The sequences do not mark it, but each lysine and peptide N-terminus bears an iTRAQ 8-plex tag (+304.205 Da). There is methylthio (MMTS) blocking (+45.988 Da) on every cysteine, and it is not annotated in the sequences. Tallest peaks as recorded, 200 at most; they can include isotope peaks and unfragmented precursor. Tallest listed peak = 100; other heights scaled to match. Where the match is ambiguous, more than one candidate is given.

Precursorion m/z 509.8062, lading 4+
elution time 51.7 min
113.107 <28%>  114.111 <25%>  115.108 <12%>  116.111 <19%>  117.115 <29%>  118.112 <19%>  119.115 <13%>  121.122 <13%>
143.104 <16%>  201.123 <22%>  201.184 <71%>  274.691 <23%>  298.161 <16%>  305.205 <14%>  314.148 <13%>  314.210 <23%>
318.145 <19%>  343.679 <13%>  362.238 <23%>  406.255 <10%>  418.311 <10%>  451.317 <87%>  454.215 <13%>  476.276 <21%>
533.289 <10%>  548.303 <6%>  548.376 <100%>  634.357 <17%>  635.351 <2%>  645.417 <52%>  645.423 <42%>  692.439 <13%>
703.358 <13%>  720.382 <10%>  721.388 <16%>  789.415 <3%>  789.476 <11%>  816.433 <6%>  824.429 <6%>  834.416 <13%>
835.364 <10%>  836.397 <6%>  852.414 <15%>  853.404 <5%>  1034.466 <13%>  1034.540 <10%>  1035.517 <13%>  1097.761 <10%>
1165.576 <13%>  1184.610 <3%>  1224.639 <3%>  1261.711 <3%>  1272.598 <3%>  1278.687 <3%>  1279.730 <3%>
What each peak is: 451.317 [y(1)], 548.376 [y(2)], 274.691 [y(2)^2+], 645.423 [y(3)], 362.238 [b(1)], 476.276 [b(2)], 533.289 [b(3)], 634.357 [b(4)], 721.388 [b(5)], 852.414 [b(6)], 1278.687 [b(10)], 703.358 [b(5)-H2O], 834.416 [b(6)-H2O], 1034.540 [b(8)-H2O], 1035.517 [b(8)-NH3], 201.123 [int. IS], 314.210 [int. ISL], 113.107 [reporter], 114.111 [reporter], 115.108 [reporter], 116.111 [reporter], 117.115 [reporter], 118.112 [reporter], 119.115 [reporter], 121.122 [reporter]
Match: GNGTSMISLIIPPK
Match confidence: secure, 99%
Mods: only the fixed ones
Elemental formula: C77[13C]14H158N22[15N]2O25S
Monoisotopic mass: 2035.1961 Da
Error: -0.2 ppm
Bonds covered: 10 of 13
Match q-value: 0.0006
Species: Homo sapiens
Observed mass: 2035.196 Da

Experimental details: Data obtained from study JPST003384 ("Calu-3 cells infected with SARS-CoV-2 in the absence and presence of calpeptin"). Sample organism: Homo sapiens. Digestion protease: trypsin. MS/MS acquired on TripleTOF 5600.